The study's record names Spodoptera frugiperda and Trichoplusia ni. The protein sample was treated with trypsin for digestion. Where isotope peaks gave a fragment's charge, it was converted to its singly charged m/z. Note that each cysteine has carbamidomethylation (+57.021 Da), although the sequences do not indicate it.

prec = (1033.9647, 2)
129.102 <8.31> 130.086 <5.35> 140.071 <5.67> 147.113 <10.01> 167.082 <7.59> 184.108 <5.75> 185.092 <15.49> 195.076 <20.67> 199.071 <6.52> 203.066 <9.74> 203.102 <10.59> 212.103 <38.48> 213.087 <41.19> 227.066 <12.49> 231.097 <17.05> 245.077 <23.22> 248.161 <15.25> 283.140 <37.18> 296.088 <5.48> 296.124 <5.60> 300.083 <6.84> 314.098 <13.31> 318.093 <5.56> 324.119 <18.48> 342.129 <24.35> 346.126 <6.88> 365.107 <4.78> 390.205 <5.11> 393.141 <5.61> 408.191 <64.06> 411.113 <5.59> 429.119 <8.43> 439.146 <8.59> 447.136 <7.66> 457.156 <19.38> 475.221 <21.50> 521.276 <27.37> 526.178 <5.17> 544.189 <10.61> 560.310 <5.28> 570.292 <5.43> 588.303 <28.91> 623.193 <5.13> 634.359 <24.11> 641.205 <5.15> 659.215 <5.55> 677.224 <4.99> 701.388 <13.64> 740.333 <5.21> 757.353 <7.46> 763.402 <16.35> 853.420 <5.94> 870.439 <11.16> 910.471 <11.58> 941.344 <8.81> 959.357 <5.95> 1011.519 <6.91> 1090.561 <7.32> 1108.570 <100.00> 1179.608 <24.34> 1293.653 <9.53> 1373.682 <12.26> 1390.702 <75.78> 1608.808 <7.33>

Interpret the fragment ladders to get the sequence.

The uncharged mass of the precursor at m/z 1033.9647 (2+) is 2065.915 Da.

y-ion ladder, read starting at the C-terminus, from H2O plus a proton (19.018):
y1 147.113: +128.095 = K
y2 248.161: +101.048 = T
y3 408.191: +160.030 = C(+57.02)
y4 521.276: +113.085 = L/I
y5 634.359: +113.083 = L/I
y6 763.402: +129.043 = E
y7 910.471: +147.069 = F
y8 1011.519: +101.048 = T
y9 1108.570: +97.051 = P
y10 1179.608: +71.038 = A
y11 1293.653: +114.045 = N
y12 1390.702: +97.049 = P
Step from the final y ion to the whole peptide (MH+): 676.22 = an open gap

b fragments, read from the N-terminus, starting with one proton (1.007):
b2 231.097: +230.090 = a gap, perhaps E + T, or M + V
b? 677.224: +446.127 = an open gap
b? 959.357: +282.133 = an open gap

The steps fix [gap 230.090][gap 446.127]PNAPTFELLCTK, where a mass stands for residues that they leave open. I and L are not distinguished.

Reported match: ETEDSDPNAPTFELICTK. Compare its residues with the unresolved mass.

- ET: calculated 230.090, observed 230.090
- EDSD: calculated 446.129, observed 446.127
The peptide's calculated mass is 2065.915 Da.

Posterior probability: 99%
Assigned peaks:
* 129.102 = y1-H2O
* 130.086 = y1-NH3
* 147.113 = y1
* 184.108 = int(PN-CO)
* 203.066 = int(DS)
* 203.102 = a2
* 212.103 = int(PN)
* 213.087 = b2-H2O
* 227.066 = int(ED-H2O)
* 231.097 = b2
* 245.077 = int(ED)
* 248.161 = y2
* 283.140 = int(PNA)
* 300.083 = int(DSD-H2O)
* 318.093 = int(DSD)
* 342.129 = b3-H2O
* 346.126 = int(TED)
* 390.205 = int(FEL)
* 408.191 = y3
* 447.136 = int(EDSD)
* 457.156 = b4-H2O
* 475.221 = int(PTFE)
* 521.276 = y4
* 544.189 = b5-H2O
* 588.303 = int(PTFEL)
* 634.359 = y5
* 659.215 = b6-H2O
* 677.224 = b6
* 701.388 = int(PTFELI)
* 763.402 = y6
* 910.471 = y7
* 941.344 = b9-H2O
* 959.357 = b9
* 1011.519 = y8
* 1090.561 = y9-H2O
* 1108.570 = y9
* 1179.608 = y10
* 1293.653 = y11
* 1373.682 = y12-NH3
* 1390.702 = y12